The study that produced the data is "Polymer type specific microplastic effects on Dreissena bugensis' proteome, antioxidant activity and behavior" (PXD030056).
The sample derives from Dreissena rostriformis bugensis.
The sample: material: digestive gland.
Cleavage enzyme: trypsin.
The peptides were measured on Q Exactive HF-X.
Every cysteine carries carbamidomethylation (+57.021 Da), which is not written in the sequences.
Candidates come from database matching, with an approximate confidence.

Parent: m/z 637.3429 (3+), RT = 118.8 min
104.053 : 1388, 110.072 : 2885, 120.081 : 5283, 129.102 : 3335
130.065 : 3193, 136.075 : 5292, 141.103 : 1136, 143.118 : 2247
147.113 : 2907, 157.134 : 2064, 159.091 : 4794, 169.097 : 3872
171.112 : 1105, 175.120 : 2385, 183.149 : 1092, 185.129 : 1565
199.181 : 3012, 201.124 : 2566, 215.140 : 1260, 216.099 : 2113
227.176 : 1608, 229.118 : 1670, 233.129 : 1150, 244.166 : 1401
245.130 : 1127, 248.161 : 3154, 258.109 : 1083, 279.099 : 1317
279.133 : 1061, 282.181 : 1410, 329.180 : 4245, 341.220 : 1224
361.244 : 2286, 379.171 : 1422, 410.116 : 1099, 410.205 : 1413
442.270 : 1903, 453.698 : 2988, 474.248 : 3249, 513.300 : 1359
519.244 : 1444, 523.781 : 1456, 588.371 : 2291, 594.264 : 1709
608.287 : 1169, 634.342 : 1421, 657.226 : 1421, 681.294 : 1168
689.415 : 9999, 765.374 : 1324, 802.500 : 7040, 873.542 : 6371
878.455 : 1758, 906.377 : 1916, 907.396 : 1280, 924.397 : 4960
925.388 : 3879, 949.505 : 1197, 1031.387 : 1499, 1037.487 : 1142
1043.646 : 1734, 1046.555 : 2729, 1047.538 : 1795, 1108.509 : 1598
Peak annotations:
- y1, 147.113
- y2, 248.161
- y3, 361.244
- y5, 588.371
- y6, 689.415
- y7, 802.500
- y8, 873.542
- y10, 1043.646
- b4, 379.171
- b6, 594.264
- b7, 681.294
- b9, 924.397
- b10, 1037.487
- b10²⁺, 519.244
- b11, 1108.509
- y1-H2O, 129.102
- b9-H2O, 906.377
- b9-H2O²⁺, 453.698
- int(GL-CO), 143.118
- int(LA-CO), 157.134
- int(GL), 171.112
- int(LA), 185.129
- int(LL-CO), 199.181
- int(IT), 215.140
- int(SQ), 216.099
- int(LL), 227.176
- int(ITN), 329.180
- int(NLL), 341.220
- imm. H, 110.072
- imm. W, 159.091
Match: SPGHSQSWGLAITNLLTK - high, 99%
Monoisotopic mass: 1909.0058 Da; Backbone bonds with an ion: 12 of 17; From protein: Beta-hexosaminidase (DPMN_048373, A0A9D4DDB0); Cleavage: one end was not made by the enzyme; Order not fixed by the main ion series: S1-H4, S5-Q6, N14-L15